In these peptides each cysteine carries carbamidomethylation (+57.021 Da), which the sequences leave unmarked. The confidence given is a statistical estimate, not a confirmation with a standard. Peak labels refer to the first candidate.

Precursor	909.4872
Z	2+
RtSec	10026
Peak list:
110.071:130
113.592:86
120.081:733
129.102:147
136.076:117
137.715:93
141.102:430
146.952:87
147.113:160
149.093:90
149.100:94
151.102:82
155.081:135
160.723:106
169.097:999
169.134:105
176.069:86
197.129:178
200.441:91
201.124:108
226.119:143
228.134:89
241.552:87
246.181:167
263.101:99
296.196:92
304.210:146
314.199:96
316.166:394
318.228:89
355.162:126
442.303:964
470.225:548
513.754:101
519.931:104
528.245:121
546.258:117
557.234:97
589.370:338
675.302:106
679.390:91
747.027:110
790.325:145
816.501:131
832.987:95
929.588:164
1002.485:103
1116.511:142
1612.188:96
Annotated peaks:
  147.11 y(1)+
  246.18 y(2)+
  442.30 y(4)+
  589.37 y(5)+
  816.50 y(7)+
  929.59 y(8)+
  169.10 b(2)+
  316.17 b(3)+
  546.26 b(5)+
  675.30 b(6)+
  790.33 b(7)+
  1002.49 b(9)+
  1116.51 b(10)+
  129.10 y(1)-H2O+
  528.25 b(5)-H2O+
  141.10 a(2)+
  169.13 PV-CO internal
  197.13 PV internal
  228.13 LN internal
  296.20 PVV internal
  120.08 immonium F
Candidate peptides:
#1 PAFTEEDVLNIFPVVK (99%)
PTMs: none
Formula: C86H132N18O25
Error: -0.7 ppm
Organism: Homo sapiens
Observed mass: 1816.960 Da
Residues the ladder does not order: P1-A2, T4-E5, P13-V14

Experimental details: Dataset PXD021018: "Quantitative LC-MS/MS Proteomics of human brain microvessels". Organism of origin: Homo sapiens. Sample conditions: material: brain microvessels; extract: tryptic peptides (FASP). The digestion used trypsin. Instrument = Q Exactive HF; fragmentation = HCD.